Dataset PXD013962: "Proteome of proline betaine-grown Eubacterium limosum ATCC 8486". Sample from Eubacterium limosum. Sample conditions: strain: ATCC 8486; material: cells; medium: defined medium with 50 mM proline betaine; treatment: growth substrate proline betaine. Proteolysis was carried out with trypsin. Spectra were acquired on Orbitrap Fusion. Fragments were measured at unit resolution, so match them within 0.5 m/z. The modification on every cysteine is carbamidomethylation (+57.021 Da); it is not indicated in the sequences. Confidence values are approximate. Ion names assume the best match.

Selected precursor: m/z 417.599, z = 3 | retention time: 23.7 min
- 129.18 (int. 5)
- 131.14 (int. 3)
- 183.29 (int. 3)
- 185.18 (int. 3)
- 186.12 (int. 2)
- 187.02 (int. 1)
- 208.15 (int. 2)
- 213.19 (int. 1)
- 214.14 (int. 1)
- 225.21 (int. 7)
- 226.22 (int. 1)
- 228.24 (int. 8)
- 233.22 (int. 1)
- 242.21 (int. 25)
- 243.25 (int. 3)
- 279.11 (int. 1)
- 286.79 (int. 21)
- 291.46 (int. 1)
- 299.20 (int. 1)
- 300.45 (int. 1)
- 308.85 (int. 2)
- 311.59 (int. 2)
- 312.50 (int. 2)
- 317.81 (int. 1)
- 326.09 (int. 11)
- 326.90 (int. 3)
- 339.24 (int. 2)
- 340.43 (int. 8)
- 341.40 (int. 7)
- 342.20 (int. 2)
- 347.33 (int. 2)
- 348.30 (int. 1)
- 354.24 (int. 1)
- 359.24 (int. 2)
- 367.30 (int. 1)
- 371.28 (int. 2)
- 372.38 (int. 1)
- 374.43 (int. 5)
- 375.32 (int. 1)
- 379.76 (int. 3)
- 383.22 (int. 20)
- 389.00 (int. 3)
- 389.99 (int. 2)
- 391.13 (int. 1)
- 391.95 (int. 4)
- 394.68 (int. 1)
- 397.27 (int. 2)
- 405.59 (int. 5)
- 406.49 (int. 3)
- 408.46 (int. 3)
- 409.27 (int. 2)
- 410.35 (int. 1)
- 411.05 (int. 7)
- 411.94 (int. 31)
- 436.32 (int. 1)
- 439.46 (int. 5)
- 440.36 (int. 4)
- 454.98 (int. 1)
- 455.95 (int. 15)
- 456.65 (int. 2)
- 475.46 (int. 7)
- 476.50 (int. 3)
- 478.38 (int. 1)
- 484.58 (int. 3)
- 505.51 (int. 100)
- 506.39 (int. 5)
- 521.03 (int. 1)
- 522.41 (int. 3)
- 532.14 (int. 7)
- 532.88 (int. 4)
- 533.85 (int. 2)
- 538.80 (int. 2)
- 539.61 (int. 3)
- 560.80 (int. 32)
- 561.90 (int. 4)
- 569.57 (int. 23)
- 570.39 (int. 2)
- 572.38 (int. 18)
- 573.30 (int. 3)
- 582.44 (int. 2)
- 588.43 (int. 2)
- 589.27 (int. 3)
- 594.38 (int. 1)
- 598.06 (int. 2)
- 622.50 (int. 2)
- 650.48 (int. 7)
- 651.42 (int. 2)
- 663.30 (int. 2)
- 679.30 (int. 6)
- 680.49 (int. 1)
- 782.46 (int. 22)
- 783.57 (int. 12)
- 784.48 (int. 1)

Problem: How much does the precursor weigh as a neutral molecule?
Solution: 1249.775 Da, i.e. (m/z − 1.00728) × 3.

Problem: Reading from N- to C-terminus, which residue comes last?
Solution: K, that is, lysine.

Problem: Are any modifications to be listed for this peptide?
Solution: No, none to report.

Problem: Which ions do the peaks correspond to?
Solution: y9 2+ at 505.51; y10-H2O 2+ or y10-NH3 2+ at 560.80; precursor-H2O 3+ at 411.94; b2 at 242.21; y10 2+ at 569.57; y7 at 782.46; y5 2+ at 286.79; y7-H2O 2+ or y7-NH3 2+ at 383.22; y5 at 572.38; y8 2+ at 455.95; y7 iso1 at 783.57; b6 2+ at 340.43; y4 at 475.46; b2-NH3 at 225.21; y7 2+ at 391.95; y4 iso1 at 476.50; y5 iso1 at 573.30

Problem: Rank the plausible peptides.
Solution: LQVKPLPQLSK (99%)

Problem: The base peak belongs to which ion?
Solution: The m/z 505.51 peak is y9 2+, meaning the last 9 residues (VKPLPQLSK), charge 2+.

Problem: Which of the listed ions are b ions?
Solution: b2 and b6.

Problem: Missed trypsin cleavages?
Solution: No, none.

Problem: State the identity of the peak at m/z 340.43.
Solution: The ion b6 2+ accounts for m/z 340.43: the first 6 residues (LQVKPL), charge 2+.